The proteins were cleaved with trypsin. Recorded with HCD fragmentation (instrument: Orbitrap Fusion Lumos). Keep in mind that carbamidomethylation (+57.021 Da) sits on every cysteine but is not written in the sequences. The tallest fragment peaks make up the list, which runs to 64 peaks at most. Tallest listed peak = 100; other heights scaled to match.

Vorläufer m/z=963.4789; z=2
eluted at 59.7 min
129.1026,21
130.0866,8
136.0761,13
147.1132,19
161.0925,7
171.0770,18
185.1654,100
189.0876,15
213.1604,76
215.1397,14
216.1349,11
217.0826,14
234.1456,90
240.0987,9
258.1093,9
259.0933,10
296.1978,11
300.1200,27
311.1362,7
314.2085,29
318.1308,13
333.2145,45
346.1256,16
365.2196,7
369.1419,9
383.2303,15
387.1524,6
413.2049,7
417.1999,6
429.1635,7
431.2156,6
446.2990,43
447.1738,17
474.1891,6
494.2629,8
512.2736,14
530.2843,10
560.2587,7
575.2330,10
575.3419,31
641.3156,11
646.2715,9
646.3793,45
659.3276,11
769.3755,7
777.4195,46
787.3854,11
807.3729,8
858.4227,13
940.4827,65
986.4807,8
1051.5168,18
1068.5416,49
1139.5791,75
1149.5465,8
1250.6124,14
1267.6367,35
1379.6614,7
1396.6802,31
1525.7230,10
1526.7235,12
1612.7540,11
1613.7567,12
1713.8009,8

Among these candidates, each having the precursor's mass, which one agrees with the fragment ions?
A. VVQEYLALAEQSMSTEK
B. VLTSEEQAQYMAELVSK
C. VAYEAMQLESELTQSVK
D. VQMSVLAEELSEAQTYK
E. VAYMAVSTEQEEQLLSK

It's B: VLTSEEQAQYMAELVSK.

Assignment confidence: very high, 99%
Annotated peaks:
185.1654,a_2
234.1456,y_2
213.1604,b_2
1139.5791,y_10
940.4827,y_8
1068.5416,y_9
777.4195,y_7
646.3793,y_6
333.2145,y_3
446.2990,y_4
1267.6367,y_11
575.3419,y_5
1396.6802,y_12
314.2085,b_3
300.1200,int TSE-H2O
129.1026,y_1-H2O
147.1132,y_1
1051.5168,y_9-NH3
171.0770,int TS-H2O
447.1738,int TSEE
346.1256,int SEE
189.0876,int TS
383.2303,b_4-H2O
217.0826,int SE
512.2736,b_5-H2O
1250.6124,y_11-NH3
215.1397,int LT
858.4227,b_8
318.1308,int TSE
136.0761,imm. Y
1613.7567,y_14 iso1
1526.7235,y_13 iso1
1612.7540,y_14
659.3276,b_6
296.1978,b_3-H2O
641.3156,b_6-H2O
216.1349,y_2-H2O
787.3854,b_7
1525.7230,y_13
259.0933,int EE
530.2843,b_5
258.1093,int EQ
369.1419,int EEQ-H2O
240.0987,int EQ-H2O
130.0866,y_1-NH3
986.4807,b_9
1713.8009,y_15
1149.5465,b_10
769.3755,b_7-H2O
1379.6614,y_12-NH3
161.0925,int TS-CO
431.2156,int LTSE
387.1524,int EEQ